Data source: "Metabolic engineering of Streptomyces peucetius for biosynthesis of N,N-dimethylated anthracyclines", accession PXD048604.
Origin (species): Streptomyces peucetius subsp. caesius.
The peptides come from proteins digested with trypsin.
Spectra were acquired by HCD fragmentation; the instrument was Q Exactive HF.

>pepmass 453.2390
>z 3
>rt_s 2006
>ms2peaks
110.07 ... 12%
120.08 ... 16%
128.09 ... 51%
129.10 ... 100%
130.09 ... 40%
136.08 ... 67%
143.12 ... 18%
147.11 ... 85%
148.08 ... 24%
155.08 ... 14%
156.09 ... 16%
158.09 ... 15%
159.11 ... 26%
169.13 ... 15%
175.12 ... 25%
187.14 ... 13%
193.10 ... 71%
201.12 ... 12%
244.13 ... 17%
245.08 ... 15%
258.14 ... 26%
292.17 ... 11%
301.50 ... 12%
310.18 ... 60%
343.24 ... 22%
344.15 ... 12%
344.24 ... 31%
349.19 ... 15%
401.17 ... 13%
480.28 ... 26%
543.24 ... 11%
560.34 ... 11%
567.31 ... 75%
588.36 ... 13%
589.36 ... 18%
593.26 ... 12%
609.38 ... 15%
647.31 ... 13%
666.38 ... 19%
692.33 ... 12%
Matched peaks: 147.11 is y1+; 310.18 is y2+; 480.28 is y4+; 567.31 is y5+; 666.38 is y6+; 349.19 is b2+; 593.26 is b4+; 692.33 is b5+; 129.10 is y1-H2O+; 130.09 is y1-NH3+; 292.17 is y2-H2O+; 193.10 is a1+; 244.13 is int KD; 245.08 is int DE; 258.14 is int SGL; 344.15 is int DEV; 136.08 is imm(Y)
Top candidate: (cam)-YKDEVVSGLYK, probability 45%; YK(cam)DEVVSGLYK, probability 25%
Neutral mass: 1356.695 Da